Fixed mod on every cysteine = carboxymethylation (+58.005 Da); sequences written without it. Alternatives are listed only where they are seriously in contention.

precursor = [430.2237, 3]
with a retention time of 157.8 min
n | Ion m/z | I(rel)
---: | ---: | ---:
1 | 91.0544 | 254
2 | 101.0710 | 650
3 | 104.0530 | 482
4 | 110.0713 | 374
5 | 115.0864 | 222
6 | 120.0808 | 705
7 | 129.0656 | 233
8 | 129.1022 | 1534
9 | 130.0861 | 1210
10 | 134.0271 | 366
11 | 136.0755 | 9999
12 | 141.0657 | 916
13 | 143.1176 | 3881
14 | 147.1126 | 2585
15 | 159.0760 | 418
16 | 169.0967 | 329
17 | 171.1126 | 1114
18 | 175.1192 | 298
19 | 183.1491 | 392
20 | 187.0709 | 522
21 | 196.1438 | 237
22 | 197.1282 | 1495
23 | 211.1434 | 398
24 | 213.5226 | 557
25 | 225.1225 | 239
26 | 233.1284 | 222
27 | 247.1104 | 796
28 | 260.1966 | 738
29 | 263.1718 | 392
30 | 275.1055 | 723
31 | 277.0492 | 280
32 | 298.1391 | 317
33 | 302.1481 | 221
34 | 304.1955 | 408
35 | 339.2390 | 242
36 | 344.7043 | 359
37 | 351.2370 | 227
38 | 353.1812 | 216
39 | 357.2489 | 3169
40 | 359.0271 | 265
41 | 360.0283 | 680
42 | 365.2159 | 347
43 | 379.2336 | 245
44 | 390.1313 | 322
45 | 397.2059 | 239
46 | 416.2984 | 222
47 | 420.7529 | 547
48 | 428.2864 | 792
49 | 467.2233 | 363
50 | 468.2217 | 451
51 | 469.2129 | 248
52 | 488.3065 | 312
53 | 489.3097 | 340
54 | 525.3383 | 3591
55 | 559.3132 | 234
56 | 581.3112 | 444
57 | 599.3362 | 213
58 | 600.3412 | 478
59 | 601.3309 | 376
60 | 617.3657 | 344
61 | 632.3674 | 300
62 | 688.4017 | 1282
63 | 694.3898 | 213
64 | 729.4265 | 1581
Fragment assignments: 147.1126 (y1), 416.2984 (y3), 632.3674 (y5), 729.4265 (y6), 365.2159 (y6++), 187.0709 (b2), 129.1022 (y1-H2O), 130.0861 (y1-NH3), 159.0760 (a2)
Candidate: ADCLVPSEIRK
Certainty: probable, 90%
PTMs: only the fixed ones
Chemical formula: C54H93N15O19S
Monoisotopic mass: 1287.6493 Da
Intensity explained: 17%
Backbone bonds with an ion: 5 of 10
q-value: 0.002

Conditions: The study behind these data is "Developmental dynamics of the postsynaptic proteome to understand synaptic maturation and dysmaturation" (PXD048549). Organisms in this study: Callithrix jacchus and Mus musculus. Recorded for this sample: health: normal; time: adult; extract: postsynaptic density fraction. Proteolytic enzyme: trypsin. The measurements used Q Exactive HF-X as the mass spectrometer and HCD for fragmentation.